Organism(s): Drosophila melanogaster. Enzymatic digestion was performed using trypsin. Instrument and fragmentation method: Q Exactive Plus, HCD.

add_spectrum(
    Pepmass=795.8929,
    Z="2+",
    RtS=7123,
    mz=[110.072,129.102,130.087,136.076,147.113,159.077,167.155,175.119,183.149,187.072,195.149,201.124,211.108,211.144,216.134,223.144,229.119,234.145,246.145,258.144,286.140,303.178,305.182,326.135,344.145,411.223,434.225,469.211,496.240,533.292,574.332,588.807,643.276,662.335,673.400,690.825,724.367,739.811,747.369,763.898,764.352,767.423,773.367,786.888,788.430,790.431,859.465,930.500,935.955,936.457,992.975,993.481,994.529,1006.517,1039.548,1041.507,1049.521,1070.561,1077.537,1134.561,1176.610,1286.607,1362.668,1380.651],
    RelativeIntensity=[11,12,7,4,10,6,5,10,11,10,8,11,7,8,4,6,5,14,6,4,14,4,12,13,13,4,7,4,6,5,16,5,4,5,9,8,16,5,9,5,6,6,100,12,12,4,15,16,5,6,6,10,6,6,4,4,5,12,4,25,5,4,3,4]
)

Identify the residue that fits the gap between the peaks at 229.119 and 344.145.
Gap 115.026: aspartate (D), residue mass 115.027.

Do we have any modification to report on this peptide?
Yes, as follows: oxidation on M6.

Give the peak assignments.
175.119,y1
201.124,a2
211.108,b2-H2O
229.119,b2
258.144,int(VGT)
286.140,int(DIG)
303.178,y2
326.135,b3-H2O
344.145,b3
496.240,b5-H2O
574.332,y5
643.276,b6-H2O
673.400,y6
763.898,prec-CH4SO++
786.888,prec-H2O++
788.430,y7
859.465,y8
930.500,y9
1070.561,y11-CH4SO
1077.537,y10
1134.561,y11
1362.668,y13

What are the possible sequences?
EVDIGM(ox)AADVGTLQR (99%)

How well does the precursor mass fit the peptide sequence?
Taking 795.8932 as the calculated m/z, the error equals -0.4 ppm.

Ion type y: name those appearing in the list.
y1, y2, y5, y6, y7, y8, y9, y10, y11 and y13.